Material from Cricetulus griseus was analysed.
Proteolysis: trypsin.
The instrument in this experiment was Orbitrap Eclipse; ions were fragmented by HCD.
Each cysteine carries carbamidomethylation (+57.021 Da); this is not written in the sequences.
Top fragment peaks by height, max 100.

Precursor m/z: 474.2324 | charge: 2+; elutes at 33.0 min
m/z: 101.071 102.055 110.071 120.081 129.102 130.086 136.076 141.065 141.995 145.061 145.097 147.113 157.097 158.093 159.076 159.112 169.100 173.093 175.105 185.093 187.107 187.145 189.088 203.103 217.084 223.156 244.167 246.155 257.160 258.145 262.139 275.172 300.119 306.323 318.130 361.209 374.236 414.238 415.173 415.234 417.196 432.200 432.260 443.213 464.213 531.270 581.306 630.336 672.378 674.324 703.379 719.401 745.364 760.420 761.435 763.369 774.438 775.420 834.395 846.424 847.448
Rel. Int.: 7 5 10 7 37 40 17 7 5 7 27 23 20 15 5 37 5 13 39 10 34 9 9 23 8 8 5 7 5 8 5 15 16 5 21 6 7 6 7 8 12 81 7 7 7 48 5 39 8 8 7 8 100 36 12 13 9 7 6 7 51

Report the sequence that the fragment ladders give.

A neutral mass of 946.450 Da follows from the precursor at m/z 474.2324 with charge 2+.

y series, read from the C-terminus, beginning at water plus a proton (19.018):
y 432.200: +413.182 = a gap, not read here
y 531.270: +99.070 = V
y 630.336: +99.066 = V
y 745.364: +115.028 = D
y 846.424: +101.060 = T
Subtract the last y ion from the whole peptide (MH+): 101.03 = T

The b ladder begins at 1.007 (a proton) and is read from the N-terminus:
b2 203.103: +202.096 = a mass that would fit A + M, or T + T
b3 318.130: +115.027 = D
b4 417.196: +99.066 = V

These singly charged ions give only part of the sequence: TTDVV[413.182].

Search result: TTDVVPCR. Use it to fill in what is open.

PC(+57.02)R weighs 413.185, for the gap of 413.182.
Whole peptide: calculated 946.454 Da, measured 946.450.

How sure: near certain
Marked peaks: y6 at 745.36 | y3 at 432.20 | y4 at 531.27 | y5 at 630.34 | a2 at 175.11 | b2 at 203.10 | b3 at 318.13 | b3-H2O at 300.12 | y1-NH3 at 158.09 | b4 at 417.20 | b2-H2O at 185.09 | y3-NH3 at 415.17 | y7 at 846.42